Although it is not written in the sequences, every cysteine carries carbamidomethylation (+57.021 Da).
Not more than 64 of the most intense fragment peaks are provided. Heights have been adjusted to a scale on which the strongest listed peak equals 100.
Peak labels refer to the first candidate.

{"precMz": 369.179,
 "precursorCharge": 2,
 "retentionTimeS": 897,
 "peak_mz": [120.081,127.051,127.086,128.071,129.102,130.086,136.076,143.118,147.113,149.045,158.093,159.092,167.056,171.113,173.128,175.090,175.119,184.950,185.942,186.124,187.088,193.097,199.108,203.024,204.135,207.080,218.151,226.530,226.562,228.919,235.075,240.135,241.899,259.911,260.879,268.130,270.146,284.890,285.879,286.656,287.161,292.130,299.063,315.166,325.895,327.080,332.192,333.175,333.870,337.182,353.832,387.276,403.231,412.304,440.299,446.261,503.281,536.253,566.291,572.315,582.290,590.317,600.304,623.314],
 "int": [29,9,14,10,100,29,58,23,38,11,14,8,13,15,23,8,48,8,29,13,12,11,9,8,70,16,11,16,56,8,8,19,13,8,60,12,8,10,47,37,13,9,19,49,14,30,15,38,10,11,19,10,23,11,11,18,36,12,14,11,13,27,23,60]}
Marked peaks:
147.11	y1
204.14	y2
333.18	y3
446.26	y4
503.28	y5
590.32	y6
235.08	b2
129.10	y1-H2O
130.09	y1-NH3
186.12	y2-H2O
315.17	y3-H2O
286.66	y6-H2O(2+)
207.08	a2
337.18	prec-CH4SO(2+)
Best candidate: M(ox)SGLEGK, 99%
Elemental formula: C29H52N8O12S
Theoretical neutral mass: 736.3425 Da
Bonds covered: 6 of 6
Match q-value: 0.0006
Order taken from the database: none

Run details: The origin of the sample is Fomitopsis pinicola. Digested with trypsin. Spectrometer: Orbitrap Exploris 480.